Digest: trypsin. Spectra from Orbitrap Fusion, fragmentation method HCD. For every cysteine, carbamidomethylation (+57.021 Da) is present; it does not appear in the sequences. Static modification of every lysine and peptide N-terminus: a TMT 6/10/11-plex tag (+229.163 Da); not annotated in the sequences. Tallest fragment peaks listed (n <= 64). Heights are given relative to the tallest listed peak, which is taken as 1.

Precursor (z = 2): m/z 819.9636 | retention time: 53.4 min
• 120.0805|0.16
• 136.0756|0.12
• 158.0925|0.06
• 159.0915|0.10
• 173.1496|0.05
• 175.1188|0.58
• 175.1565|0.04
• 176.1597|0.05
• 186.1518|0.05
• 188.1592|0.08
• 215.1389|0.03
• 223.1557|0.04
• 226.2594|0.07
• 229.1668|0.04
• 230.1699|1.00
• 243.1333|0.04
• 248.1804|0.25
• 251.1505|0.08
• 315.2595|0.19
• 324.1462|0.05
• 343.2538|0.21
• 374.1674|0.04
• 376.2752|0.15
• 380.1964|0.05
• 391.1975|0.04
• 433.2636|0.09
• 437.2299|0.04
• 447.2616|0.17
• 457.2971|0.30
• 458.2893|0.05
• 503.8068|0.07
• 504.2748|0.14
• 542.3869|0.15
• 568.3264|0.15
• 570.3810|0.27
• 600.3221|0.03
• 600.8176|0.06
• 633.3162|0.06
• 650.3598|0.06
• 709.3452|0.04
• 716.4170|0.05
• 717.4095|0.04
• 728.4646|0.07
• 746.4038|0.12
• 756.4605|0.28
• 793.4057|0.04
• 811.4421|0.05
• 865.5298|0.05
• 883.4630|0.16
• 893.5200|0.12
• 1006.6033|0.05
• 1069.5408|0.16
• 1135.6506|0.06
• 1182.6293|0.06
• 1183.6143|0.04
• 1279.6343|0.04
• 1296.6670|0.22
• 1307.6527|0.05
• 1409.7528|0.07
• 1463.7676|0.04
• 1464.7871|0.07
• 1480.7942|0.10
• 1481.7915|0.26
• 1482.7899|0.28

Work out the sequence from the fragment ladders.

The precursor m/z of 819.9636 at charge 2+ translates to a neutral mass of 1637.913 Da.

y series (read from the C-terminus; start 19.018, water plus a proton):
y1 175.1188: +156.1010 = R
y3 391.1975: +216.0787 = a gap, perhaps D + T, or E + S
y4 504.2748: +113.0773 = L/I
y5 633.3162: +129.0414 = E
y6 746.4038: +113.0876 = L/I
y7 883.4630: +137.0592 = H
y8 1069.5408: +186.0778 = W
y9 1182.6293: +113.0885 = L/I
y10 1296.6670: +114.0377 = N
Last y ion to MH+: 342.25 = L/I with the terminal +229.16

The b-ion series, read from the N-terminus, with a start of 1.007 (one proton):
b1 343.2538: +342.2465 = L/I with the terminal +229.16
b2 457.2971: +114.0433 = N
b3 570.3810: +113.0839 = L/I
b4 756.4605: +186.0795 = W
b5 893.5200: +137.0595 = H
b6 1006.6033: +113.0833 = L/I
b7 1135.6506: +129.0473 = E

Reading, N- to C-terminus: LNLWHLEL<gap 216.0787>R (unresolved stretches are given as masses). Each L may be isoleucine.

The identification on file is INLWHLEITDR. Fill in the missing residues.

The gap of 216.0787 is TD, calculated 216.075.
Whole peptide: calculated 1637.909 Da, measured 1637.913.

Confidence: 0.99
Fragment assignments:
230.17	whole tag
175.12	y1
457.30	b2
756.46	b4
570.38	b3
1296.67	y10
343.25	b1
315.26	a1
447.26	b5 2+
883.46	y7
1069.54	y8
542.39	a3
568.33	b7 2+
504.27	y4
893.52	b5
746.40	y6
159.09	imm(W)
251.15	internal-HL
728.46	a4
503.81	b6 2+
1182.63	y9
633.32	y5
158.09	y1-NH3
1135.65	b7
1006.60	b6
811.44	p-NH3 2+
865.53	a5
324.15	internal-WH
243.13	internal-LE
391.20	y3
1279.63	y10-NH3
223.16	internal-HL-CO
437.23	internal-LWH
374.17	y3-NH3
215.14	internal-IT